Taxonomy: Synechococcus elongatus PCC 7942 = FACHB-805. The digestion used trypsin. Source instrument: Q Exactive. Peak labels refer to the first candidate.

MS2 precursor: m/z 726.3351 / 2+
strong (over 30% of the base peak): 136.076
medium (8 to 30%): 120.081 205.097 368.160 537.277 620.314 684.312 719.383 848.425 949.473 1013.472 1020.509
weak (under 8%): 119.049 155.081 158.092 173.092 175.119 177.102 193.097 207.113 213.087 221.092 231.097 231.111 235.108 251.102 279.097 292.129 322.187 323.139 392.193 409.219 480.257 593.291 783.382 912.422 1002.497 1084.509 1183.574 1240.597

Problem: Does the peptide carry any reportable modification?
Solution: Yes, the following: oxidation on M8.

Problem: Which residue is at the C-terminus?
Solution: The residue is arginine (R).

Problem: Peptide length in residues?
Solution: It has 13 residues.

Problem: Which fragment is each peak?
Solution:
- imm. Y, 136.076
- imm. F, 120.081
- y9-CH4SO, 949.473
- y10-CH4SO, 1020.509
- y6-CH4SO, 620.314
- y5, 537.277
- y8-CH4SO, 848.425
- b3, 368.160
- y7-CH4SO, 719.383
- b2, 205.097
- y9, 1013.472
- y6, 684.312
- y1, 175.119
- y7, 783.382
- GY-CO internal, 193.097
- YA-CO internal, 207.113
- GY internal, 221.092
- y10, 1084.509
- y8, 912.422
- a2, 177.102
- y3, 409.219
- YA internal, 235.108
- TE internal, 231.097
- y7(2+), 392.193
- GYA internal, 292.129
- y11-CH4SO, 1183.574
- y12-CH4SO, 1240.597
- AT internal, 173.092
- y2, 322.187
- AT-H2O internal, 155.081
- y4, 480.257
- y1-NH3, 158.092
- TE-H2O internal, 213.087

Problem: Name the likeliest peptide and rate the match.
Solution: FGYATEVM[+15.9949]GASFR - 0.99

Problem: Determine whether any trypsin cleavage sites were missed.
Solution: Zero.